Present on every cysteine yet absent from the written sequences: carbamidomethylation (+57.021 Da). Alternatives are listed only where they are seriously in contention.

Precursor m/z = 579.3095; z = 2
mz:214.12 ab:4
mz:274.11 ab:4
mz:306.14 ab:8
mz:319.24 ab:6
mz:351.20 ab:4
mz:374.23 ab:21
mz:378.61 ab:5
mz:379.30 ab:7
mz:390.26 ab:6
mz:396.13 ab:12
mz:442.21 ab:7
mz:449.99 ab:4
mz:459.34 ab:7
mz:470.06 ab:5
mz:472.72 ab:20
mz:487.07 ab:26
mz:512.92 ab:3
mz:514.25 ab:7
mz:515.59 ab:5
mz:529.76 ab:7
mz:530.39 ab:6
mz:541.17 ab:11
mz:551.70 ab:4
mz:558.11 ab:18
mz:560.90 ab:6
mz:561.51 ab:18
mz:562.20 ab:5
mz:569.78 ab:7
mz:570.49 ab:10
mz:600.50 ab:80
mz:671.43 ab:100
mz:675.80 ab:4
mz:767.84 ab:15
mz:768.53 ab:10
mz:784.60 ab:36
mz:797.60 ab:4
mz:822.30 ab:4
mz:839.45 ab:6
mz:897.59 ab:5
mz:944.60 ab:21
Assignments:
y(3) +GSR: 319.24
y(4) +A: 390.26
y(6) +PL: 600.50
y(7) +A: 671.43
y(8) +I: 784.60
y(9) +C: 944.60
y(9) 2+: 472.72
b(2) +VN: 214.12
b(3) +C: 374.23
b(4) +I: 487.07
b(5) +A: 558.11
b(7) +PL: 768.53
b(8) +A: 839.45
b(5)-NH3: 541.17
a(4): 459.34
prec-H2O 2+: 570.49
Likeliest peptide: VNCIAPLAGSR
Match probability: 0.99
PTMs: only the fixed ones
Chemical formula: C48H84N16O15S
Calculated mass: 1156.6023 Da
Explained intensity: 71%
Backbone bonds with an ion: 6 of 10
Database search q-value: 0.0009

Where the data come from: Conditions of this sample: organism: Thraustochytrium sp; strain: ATCC 26185; material: cells; treatment: NaCl 0 g/L. Proteins were cut into peptides with trypsin. Fragmentation used: CID. Fragment m/z values are accurate only to about 0.5.